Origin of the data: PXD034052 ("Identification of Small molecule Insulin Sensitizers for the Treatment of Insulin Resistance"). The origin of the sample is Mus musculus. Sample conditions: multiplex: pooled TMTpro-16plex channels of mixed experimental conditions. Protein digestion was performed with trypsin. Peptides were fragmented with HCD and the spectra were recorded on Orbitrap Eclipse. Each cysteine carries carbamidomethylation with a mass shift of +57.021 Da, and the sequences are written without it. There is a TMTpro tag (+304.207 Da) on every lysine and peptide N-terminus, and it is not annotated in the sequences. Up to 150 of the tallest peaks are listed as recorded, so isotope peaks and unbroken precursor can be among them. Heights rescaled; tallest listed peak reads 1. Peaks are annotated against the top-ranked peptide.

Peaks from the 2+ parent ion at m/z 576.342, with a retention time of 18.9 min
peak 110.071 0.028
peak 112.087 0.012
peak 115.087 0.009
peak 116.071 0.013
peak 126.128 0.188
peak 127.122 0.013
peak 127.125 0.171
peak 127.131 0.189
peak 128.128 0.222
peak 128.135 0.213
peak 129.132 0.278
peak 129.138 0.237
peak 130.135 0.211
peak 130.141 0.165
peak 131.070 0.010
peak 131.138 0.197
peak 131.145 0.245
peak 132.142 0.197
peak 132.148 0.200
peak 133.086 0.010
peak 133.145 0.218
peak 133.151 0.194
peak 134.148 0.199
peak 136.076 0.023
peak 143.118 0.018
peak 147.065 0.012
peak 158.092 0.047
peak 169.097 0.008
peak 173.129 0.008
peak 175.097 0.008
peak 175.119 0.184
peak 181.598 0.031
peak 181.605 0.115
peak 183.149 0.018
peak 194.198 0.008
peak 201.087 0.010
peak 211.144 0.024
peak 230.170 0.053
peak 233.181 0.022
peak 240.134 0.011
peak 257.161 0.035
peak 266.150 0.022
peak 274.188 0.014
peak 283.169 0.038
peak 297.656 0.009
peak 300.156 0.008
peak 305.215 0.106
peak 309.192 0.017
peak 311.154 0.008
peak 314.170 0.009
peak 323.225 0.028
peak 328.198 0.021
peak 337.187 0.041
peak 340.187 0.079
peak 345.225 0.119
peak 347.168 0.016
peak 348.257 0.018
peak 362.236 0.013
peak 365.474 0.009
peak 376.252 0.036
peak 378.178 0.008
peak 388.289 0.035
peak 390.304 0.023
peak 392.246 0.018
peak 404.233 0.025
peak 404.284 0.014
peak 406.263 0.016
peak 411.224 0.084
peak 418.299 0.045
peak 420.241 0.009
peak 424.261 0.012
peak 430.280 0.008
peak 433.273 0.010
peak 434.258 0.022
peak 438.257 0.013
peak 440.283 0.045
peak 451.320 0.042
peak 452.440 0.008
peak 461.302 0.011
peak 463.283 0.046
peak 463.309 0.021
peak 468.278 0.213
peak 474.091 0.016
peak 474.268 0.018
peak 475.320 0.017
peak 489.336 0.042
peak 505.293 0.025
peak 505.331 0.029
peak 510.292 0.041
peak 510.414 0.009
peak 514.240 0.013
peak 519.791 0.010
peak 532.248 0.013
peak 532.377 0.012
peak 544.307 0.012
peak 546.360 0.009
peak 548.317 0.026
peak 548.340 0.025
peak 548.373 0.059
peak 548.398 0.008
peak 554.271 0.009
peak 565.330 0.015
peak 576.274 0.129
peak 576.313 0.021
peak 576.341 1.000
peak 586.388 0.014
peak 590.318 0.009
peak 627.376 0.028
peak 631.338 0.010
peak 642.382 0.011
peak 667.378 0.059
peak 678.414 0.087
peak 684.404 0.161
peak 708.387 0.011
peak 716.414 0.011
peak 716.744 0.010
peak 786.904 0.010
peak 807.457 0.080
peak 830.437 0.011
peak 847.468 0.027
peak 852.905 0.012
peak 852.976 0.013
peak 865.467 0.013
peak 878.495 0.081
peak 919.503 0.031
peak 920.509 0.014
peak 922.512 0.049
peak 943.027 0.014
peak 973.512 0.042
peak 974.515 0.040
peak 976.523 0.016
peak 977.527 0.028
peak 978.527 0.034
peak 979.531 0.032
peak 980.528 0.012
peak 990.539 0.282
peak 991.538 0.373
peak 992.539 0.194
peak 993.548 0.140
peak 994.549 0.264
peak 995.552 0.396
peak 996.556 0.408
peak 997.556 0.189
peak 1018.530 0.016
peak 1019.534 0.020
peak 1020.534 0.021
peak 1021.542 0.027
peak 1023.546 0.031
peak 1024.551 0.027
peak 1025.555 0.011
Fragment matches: 175.119 y1; 274.188 y2; 345.225 y3; 474.268 y4; 684.404 y6; 468.278 b1; 565.330 b2; 678.414 b3; 807.457 b4; 878.495 b5; 158.092 y1-17; 257.161 y2-17; 328.198 y3-17; 667.378 y6-17; 440.283 a1; 576.341 precursor^2; 300.156 EAV internal; 314.170 LEA internal; 340.187 PLE internal; 411.224 PLEA internal; 510.292 PLEAV internal; 112.087 immonium R-17; 136.076 immonium Y; 305.215 intact tag; 126.128 reporter ion; 127.122 reporter ion; 127.125 reporter ion; 127.131 reporter ion; 128.128 reporter ion; 128.135 reporter ion; 129.132 reporter ion; 129.138 reporter ion; 130.135 reporter ion; 130.141 reporter ion; 131.138 reporter ion; 131.145 reporter ion; 132.142 reporter ion; 132.148 reporter ion; 133.145 reporter ion; 133.151 reporter ion; 134.148 reporter ion
ID: YPLEAVR 0.99
PTMs: only the fixed ones
Elemental formula: C47[13C]7H87N11[15N]2O14
Matched intensity: 57%
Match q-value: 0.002
From protein: Pyruvate kinase PKM (Pkm, P52480)
Location: 370-376
Species: Mus musculus
Observed mass: 1150.669 Da